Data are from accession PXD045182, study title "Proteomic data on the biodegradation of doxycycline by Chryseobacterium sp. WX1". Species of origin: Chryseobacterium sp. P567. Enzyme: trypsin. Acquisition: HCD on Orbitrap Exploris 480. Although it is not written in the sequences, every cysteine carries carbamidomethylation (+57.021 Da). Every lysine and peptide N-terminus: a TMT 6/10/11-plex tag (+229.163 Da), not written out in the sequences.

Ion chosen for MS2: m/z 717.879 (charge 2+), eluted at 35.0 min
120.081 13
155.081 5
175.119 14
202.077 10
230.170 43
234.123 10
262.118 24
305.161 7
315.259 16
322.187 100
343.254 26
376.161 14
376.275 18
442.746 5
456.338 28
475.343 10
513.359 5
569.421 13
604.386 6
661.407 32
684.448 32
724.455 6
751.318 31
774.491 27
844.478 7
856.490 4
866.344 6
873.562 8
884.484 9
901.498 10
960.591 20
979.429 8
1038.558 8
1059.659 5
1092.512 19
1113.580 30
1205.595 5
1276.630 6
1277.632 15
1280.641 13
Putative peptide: ILIDCGPDFR
Probability correct: 90%
Calculated mass: 1433.7540 Da; Intensity explained: 63%; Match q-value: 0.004; Neutral mass: 1433.743 Da; Order not fixed by the main ion series: P7-D8
Matched peaks: 322.187 [y2] | 230.170 [tag ion] | 684.448 [b4] | 751.318 [y6] | 1113.580 [b8] | 456.338 [b2] | 343.254 [b1] | 1092.512 [y9] | 315.259 [a1] | 376.161 [y6^2+] | 175.119 [y1] | 569.421 [b3] | 120.081 [F immonium] | 901.498 [b6] | 979.429 [y8] | 305.161 [y2-NH3] | 844.478 [b5] | 866.344 [y7] | 155.081 [int GP]